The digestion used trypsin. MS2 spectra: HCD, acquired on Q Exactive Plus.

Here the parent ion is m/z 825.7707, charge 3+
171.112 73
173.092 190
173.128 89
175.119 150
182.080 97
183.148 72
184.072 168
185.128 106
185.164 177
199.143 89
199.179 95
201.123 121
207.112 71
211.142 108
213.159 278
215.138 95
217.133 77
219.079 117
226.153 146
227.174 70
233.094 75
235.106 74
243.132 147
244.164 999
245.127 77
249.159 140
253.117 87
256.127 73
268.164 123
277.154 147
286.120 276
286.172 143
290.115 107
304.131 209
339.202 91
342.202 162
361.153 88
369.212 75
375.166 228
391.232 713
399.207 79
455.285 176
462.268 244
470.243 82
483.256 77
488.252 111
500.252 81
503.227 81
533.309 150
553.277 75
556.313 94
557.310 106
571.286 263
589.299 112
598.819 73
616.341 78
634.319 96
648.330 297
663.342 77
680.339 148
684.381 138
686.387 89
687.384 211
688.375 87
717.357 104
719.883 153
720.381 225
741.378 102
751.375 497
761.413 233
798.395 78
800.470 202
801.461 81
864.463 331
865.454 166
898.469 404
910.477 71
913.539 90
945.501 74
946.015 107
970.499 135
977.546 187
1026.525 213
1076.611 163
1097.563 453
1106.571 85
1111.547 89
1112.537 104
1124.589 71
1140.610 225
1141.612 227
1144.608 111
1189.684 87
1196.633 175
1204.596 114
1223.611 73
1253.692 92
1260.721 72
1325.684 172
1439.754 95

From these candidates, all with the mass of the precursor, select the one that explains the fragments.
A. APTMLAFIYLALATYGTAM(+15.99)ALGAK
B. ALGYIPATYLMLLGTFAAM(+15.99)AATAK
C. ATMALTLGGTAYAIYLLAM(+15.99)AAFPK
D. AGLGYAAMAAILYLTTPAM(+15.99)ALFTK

C

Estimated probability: 99%
Explained peaks: 244.16 is y2, 391.23 is y3, 751.38 is y7, 864.46 is y8, 286.12 is b3-18, 571.29 is b6-18, 462.27 is y4, 375.17 is b4, 1141.61 is y10 M+1, 1140.61 is y10, 687.38 is y7-64, 304.13 is b3, 173.09 is b2, 977.55 is y9, 1076.61 is y10-64, 533.31 is y5, 680.34 is y6, 226.15 is y2-18, 970.50 is b11-18, 1204.60 is b13-18, 589.30 is b6, 488.25 is b5, 290.12 is int. AM(+15.99)A, 1253.69 is y11, 361.15 is int. AM(+15.99)AA, 470.24 is b5-18, 616.34 is y6-64